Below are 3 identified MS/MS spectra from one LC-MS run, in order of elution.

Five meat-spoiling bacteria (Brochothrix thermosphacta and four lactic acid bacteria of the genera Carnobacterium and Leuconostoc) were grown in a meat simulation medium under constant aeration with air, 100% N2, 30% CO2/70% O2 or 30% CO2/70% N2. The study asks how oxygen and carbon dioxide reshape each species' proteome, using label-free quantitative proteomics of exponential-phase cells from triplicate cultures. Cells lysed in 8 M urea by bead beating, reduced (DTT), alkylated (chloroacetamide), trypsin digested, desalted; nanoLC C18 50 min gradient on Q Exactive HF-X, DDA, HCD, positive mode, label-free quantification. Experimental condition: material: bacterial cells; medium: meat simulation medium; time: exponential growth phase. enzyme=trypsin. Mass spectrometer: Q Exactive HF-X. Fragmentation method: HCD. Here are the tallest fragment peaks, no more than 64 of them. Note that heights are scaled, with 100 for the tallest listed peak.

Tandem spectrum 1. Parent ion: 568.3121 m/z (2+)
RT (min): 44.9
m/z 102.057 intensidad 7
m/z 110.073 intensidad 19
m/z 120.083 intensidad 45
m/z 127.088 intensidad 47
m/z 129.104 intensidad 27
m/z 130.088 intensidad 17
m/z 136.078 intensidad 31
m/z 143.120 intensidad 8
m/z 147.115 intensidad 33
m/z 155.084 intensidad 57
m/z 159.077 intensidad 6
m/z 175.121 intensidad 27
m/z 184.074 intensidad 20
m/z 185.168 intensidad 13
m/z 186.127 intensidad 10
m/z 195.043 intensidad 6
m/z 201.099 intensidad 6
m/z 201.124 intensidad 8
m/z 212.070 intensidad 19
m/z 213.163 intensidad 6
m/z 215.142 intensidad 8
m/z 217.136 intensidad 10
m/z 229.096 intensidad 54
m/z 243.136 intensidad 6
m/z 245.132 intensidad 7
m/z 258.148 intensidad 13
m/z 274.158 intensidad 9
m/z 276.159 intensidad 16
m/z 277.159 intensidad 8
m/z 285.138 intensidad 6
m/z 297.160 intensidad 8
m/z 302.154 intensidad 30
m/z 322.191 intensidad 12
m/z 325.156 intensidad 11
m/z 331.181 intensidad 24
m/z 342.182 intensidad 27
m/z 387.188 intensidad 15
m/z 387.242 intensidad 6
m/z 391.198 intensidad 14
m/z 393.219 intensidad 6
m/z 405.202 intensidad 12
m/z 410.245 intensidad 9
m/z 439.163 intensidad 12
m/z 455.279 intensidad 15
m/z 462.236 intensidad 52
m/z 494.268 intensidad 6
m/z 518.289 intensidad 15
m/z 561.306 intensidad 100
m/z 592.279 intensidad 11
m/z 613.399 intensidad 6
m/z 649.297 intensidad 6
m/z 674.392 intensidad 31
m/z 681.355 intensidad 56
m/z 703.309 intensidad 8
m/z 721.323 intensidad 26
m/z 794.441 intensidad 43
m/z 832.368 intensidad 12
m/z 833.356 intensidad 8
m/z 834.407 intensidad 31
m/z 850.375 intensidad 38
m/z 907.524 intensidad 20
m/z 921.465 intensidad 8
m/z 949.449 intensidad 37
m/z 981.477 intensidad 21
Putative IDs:
1) NNLIYLEEK | 99%
Ion assignments:
m/z 102.057 intensidad 7 [E immonium]
m/z 110.073 intensidad 19 [unassigned]
m/z 120.083 intensidad 45 [unassigned]
m/z 127.088 intensidad 47 [unassigned]
m/z 129.104 intensidad 27 [y1-H2O]
m/z 130.088 intensidad 17 [y1-NH3]
m/z 136.078 intensidad 31 [Y immonium]
m/z 143.120 intensidad 8 [unassigned]
m/z 147.115 intensidad 33 [y1]
m/z 155.084 intensidad 57 [unassigned]
m/z 159.077 intensidad 6 [unassigned]
m/z 175.121 intensidad 27 [unassigned]
m/z 184.074 intensidad 20 [unassigned]
m/z 185.168 intensidad 13 [unassigned]
m/z 186.127 intensidad 10 [unassigned]
m/z 195.043 intensidad 6 [unassigned]
m/z 201.099 intensidad 6 [a2]
m/z 201.124 intensidad 8 [unassigned]
m/z 212.070 intensidad 19 [b2-NH3]
m/z 213.163 intensidad 6 [unassigned]
m/z 215.142 intensidad 8 [unassigned]
m/z 217.136 intensidad 10 [unassigned]
m/z 229.096 intensidad 54 [b2]
m/z 243.136 intensidad 6 [unassigned]
m/z 245.132 intensidad 7 [unassigned]
m/z 258.148 intensidad 13 [y2-H2O]
m/z 274.158 intensidad 9 [unassigned]
m/z 276.159 intensidad 16 [y2]
m/z 277.159 intensidad 8 [unassigned]
m/z 285.138 intensidad 6 [unassigned]
m/z 297.160 intensidad 8 [unassigned]
m/z 302.154 intensidad 30 [unassigned]
m/z 322.191 intensidad 12 [unassigned]
m/z 325.156 intensidad 11 [b3-NH3]
m/z 331.181 intensidad 24 [unassigned]
m/z 342.182 intensidad 27 [b3]
m/z 387.188 intensidad 15 [unassigned]
m/z 387.242 intensidad 6 [unassigned]
m/z 391.198 intensidad 14 [unassigned]
m/z 393.219 intensidad 6 [unassigned]
m/z 405.202 intensidad 12 [y3]
m/z 410.245 intensidad 9 [unassigned]
m/z 439.163 intensidad 12 [unassigned]
m/z 455.279 intensidad 15 [unassigned]
m/z 462.236 intensidad 52 [unassigned]
m/z 494.268 intensidad 6 [unassigned]
m/z 518.289 intensidad 15 [y4]
m/z 561.306 intensidad 100 [unassigned]
m/z 592.279 intensidad 11 [unassigned]
m/z 613.399 intensidad 6 [unassigned]
m/z 649.297 intensidad 6 [unassigned]
m/z 674.392 intensidad 31 [unassigned]
m/z 681.355 intensidad 56 [y5]
m/z 703.309 intensidad 8 [unassigned]
m/z 721.323 intensidad 26 [unassigned]
m/z 794.441 intensidad 43 [y6]
m/z 832.368 intensidad 12 [unassigned]
m/z 833.356 intensidad 8 [unassigned]
m/z 834.407 intensidad 31 [unassigned]
m/z 850.375 intensidad 38 [unassigned]
m/z 907.524 intensidad 20 [y7]
m/z 921.465 intensidad 8 [unassigned]
m/z 949.449 intensidad 37 [unassigned]
m/z 981.477 intensidad 21 [unassigned]

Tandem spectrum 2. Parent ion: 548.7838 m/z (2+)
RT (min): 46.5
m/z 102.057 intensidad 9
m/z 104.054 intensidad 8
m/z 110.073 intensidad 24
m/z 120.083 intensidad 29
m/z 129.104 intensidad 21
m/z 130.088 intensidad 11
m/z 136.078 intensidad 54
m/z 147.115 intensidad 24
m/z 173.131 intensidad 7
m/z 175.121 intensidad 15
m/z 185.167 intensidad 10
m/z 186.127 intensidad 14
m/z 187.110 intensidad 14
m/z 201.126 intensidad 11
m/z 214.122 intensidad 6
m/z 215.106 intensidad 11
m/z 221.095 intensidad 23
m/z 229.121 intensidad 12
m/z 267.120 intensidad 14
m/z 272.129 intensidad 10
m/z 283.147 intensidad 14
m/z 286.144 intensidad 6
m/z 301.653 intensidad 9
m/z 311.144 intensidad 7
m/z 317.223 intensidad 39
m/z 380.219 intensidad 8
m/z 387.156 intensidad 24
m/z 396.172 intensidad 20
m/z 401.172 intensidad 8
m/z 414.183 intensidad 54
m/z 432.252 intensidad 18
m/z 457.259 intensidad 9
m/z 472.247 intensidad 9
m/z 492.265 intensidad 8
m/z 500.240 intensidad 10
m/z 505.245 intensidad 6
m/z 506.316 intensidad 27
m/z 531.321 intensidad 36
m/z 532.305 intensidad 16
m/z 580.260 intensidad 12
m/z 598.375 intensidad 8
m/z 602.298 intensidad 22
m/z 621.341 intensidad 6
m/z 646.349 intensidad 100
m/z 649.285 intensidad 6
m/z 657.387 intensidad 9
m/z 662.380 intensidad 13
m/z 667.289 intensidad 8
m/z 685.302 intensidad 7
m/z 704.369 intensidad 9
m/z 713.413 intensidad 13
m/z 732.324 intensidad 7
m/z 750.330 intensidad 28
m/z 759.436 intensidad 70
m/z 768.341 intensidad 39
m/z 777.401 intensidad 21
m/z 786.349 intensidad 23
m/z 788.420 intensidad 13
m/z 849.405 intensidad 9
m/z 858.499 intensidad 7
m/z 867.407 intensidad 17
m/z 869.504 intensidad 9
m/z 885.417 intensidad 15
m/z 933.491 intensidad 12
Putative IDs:
1) YGVDGIM(+15.99)IGR | 90%
Ion assignments:
m/z 102.057 intensidad 9 [unassigned]
m/z 104.054 intensidad 8 [M immonium]
m/z 110.073 intensidad 24 [unassigned]
m/z 120.083 intensidad 29 [unassigned]
m/z 129.104 intensidad 21 [unassigned]
m/z 130.088 intensidad 11 [unassigned]
m/z 136.078 intensidad 54 [Y immonium]
m/z 147.115 intensidad 24 [unassigned]
m/z 173.131 intensidad 7 [unassigned]
m/z 175.121 intensidad 15 [y1]
m/z 185.167 intensidad 10 [unassigned]
m/z 186.127 intensidad 14 [unassigned]
m/z 187.110 intensidad 14 [unassigned]
m/z 201.126 intensidad 11 [unassigned]
m/z 214.122 intensidad 6 [unassigned]
m/z 215.106 intensidad 11 [unassigned]
m/z 221.095 intensidad 23 [b2]
m/z 229.121 intensidad 12 [unassigned]
m/z 267.120 intensidad 14 [unassigned]
m/z 272.129 intensidad 10 [unassigned]
m/z 283.147 intensidad 14 [unassigned]
m/z 286.144 intensidad 6 [unassigned]
m/z 301.653 intensidad 9 [unassigned]
m/z 311.144 intensidad 7 [unassigned]
m/z 317.223 intensidad 39 [unassigned]
m/z 380.219 intensidad 8 [unassigned]
m/z 387.156 intensidad 24 [unassigned]
m/z 396.172 intensidad 20 [unassigned]
m/z 401.172 intensidad 8 [unassigned]
m/z 414.183 intensidad 54 [unassigned]
m/z 432.252 intensidad 18 [unassigned]
m/z 457.259 intensidad 9 [unassigned]
m/z 472.247 intensidad 9 [unassigned]
m/z 492.265 intensidad 8 [y4]
m/z 500.240 intensidad 10 [unassigned]
m/z 505.245 intensidad 6 [unassigned]
m/z 506.316 intensidad 27 [unassigned]
m/z 531.321 intensidad 36 [unassigned]
m/z 532.305 intensidad 16 [unassigned]
m/z 580.260 intensidad 12 [unassigned]
m/z 598.375 intensidad 8 [y6-CH4SO]
m/z 602.298 intensidad 22 [unassigned]
m/z 621.341 intensidad 6 [unassigned]
m/z 646.349 intensidad 100 [unassigned]
m/z 649.285 intensidad 6 [unassigned]
m/z 657.387 intensidad 9 [unassigned]
m/z 662.380 intensidad 13 [y6]
m/z 667.289 intensidad 8 [unassigned]
m/z 685.302 intensidad 7 [unassigned]
m/z 704.369 intensidad 9 [unassigned]
m/z 713.413 intensidad 13 [unassigned]
m/z 732.324 intensidad 7 [unassigned]
m/z 750.330 intensidad 28 [unassigned]
m/z 759.436 intensidad 70 [unassigned]
m/z 768.341 intensidad 39 [unassigned]
m/z 777.401 intensidad 21 [y7]
m/z 786.349 intensidad 23 [unassigned]
m/z 788.420 intensidad 13 [unassigned]
m/z 849.405 intensidad 9 [unassigned]
m/z 858.499 intensidad 7 [unassigned]
m/z 867.407 intensidad 17 [unassigned]
m/z 869.504 intensidad 9 [unassigned]
m/z 885.417 intensidad 15 [unassigned]
m/z 933.491 intensidad 12 [y9]

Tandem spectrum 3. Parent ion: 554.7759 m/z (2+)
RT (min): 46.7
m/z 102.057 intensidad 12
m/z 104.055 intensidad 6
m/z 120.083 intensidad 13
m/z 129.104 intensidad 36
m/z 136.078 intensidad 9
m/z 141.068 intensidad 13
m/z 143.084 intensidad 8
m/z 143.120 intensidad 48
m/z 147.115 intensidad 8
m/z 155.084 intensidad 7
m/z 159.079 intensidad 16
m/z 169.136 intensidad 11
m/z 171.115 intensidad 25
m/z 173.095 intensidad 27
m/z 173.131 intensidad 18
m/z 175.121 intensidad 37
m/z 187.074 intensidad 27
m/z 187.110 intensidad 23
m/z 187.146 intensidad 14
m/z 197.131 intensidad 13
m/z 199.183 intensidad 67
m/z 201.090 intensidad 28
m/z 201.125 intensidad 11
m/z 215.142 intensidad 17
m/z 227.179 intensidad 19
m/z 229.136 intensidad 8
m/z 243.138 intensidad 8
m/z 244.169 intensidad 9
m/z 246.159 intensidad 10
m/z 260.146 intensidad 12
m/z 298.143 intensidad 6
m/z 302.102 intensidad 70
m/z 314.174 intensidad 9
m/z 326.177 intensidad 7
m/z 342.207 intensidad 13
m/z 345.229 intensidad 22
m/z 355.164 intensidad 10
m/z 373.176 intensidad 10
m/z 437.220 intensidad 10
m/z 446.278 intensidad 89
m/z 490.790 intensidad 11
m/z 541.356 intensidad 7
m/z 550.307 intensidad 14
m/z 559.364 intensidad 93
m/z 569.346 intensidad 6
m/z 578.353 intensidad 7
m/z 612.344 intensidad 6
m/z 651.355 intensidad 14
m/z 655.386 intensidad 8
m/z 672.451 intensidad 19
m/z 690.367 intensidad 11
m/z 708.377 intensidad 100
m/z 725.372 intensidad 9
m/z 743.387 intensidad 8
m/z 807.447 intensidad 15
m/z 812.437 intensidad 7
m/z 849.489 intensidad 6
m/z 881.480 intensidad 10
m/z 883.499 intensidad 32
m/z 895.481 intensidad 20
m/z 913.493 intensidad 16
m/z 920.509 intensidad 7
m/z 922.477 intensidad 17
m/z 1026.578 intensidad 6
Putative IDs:
1) ADDVGTLFDR | 99%
Ion assignments:
m/z 102.057 intensidad 12 [unassigned]
m/z 104.055 intensidad 6 [unassigned]
m/z 120.083 intensidad 13 [F immonium]
m/z 129.104 intensidad 36 [unassigned]
m/z 136.078 intensidad 9 [unassigned]
m/z 141.068 intensidad 13 [unassigned]
m/z 143.084 intensidad 8 [unassigned]
m/z 143.120 intensidad 48 [unassigned]
m/z 147.115 intensidad 8 [unassigned]
m/z 155.084 intensidad 7 [unassigned]
m/z 159.079 intensidad 16 [a2]
m/z 169.136 intensidad 11 [unassigned]
m/z 171.115 intensidad 25 [unassigned]
m/z 173.095 intensidad 27 [unassigned]
m/z 173.131 intensidad 18 [unassigned]
m/z 175.121 intensidad 37 [y1]
m/z 187.074 intensidad 27 [b2]
m/z 187.110 intensidad 23 [unassigned]
m/z 187.146 intensidad 14 [unassigned]
m/z 197.131 intensidad 13 [unassigned]
m/z 199.183 intensidad 67 [unassigned]
m/z 201.090 intensidad 28 [unassigned]
m/z 201.125 intensidad 11 [unassigned]
m/z 215.142 intensidad 17 [unassigned]
m/z 227.179 intensidad 19 [unassigned]
m/z 229.136 intensidad 8 [unassigned]
m/z 243.138 intensidad 8 [unassigned]
m/z 244.169 intensidad 9 [unassigned]
m/z 246.159 intensidad 10 [unassigned]
m/z 260.146 intensidad 12 [unassigned]
m/z 298.143 intensidad 6 [unassigned]
m/z 302.102 intensidad 70 [b3]
m/z 314.174 intensidad 9 [unassigned]
m/z 326.177 intensidad 7 [unassigned]
m/z 342.207 intensidad 13 [unassigned]
m/z 345.229 intensidad 22 [unassigned]
m/z 355.164 intensidad 10 [unassigned]
m/z 373.176 intensidad 10 [internal DVGT]
m/z 437.220 intensidad 10 [y3]
m/z 446.278 intensidad 89 [unassigned]
m/z 490.790 intensidad 11 [unassigned]
m/z 541.356 intensidad 7 [unassigned]
m/z 550.307 intensidad 14 [y4]
m/z 559.364 intensidad 93 [unassigned]
m/z 569.346 intensidad 6 [unassigned]
m/z 578.353 intensidad 7 [unassigned]
m/z 612.344 intensidad 6 [unassigned]
m/z 651.355 intensidad 14 [y5]
m/z 655.386 intensidad 8 [unassigned]
m/z 672.451 intensidad 19 [unassigned]
m/z 690.367 intensidad 11 [y6-H2O]
m/z 708.377 intensidad 100 [y6]
m/z 725.372 intensidad 9 [unassigned]
m/z 743.387 intensidad 8 [unassigned]
m/z 807.447 intensidad 15 [y7]
m/z 812.437 intensidad 7 [unassigned]
m/z 849.489 intensidad 6 [unassigned]
m/z 881.480 intensidad 10 [unassigned]
m/z 883.499 intensidad 32 [unassigned]
m/z 895.481 intensidad 20 [unassigned]
m/z 913.493 intensidad 16 [unassigned]
m/z 920.509 intensidad 7 [unassigned]
m/z 922.477 intensidad 17 [y8]
m/z 1026.578 intensidad 6 [unassigned]